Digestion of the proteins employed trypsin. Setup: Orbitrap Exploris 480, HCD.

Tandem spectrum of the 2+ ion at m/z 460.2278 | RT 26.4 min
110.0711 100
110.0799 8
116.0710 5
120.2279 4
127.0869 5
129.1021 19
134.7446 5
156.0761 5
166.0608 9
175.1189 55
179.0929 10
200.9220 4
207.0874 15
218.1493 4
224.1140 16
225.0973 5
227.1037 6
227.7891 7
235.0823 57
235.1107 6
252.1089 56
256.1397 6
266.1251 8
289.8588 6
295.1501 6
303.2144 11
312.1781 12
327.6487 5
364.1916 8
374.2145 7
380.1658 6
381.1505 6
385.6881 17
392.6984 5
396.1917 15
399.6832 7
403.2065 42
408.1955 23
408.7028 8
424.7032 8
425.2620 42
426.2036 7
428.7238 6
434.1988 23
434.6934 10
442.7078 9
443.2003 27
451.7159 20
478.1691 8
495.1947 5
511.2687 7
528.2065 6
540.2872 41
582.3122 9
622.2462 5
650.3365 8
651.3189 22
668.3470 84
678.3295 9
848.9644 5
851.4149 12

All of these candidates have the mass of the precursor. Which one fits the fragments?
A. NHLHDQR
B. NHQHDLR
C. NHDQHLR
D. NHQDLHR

Pick D, NHQDLHR.

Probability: 99%
Fragment assignments: 110.0711 -> Imm-H, 175.1189 -> y1, 224.1140 -> a2, 235.0823 -> b2-NH3, 252.1089 -> b2, 266.1251 -> int(HQ), 295.1501 -> y2-NH3, 312.1781 -> y2, 380.1658 -> b3, 381.1505 -> int(HQD), 403.2065 -> y6++, 425.2620 -> y3, 451.7159 -> precursor-NH3++, 478.1691 -> b4-NH3, 495.1947 -> b4, 540.2872 -> y4, 650.3365 -> y5-H2O, 651.3189 -> y5-NH3, 668.3470 -> y5
Probably co-isolated: HSSSEPGDAHQAR (3+), giving 225.0973 -> b2, 374.2145 -> y3, 528.2065 -> b5, 582.3122 -> y5, 851.4149 -> y8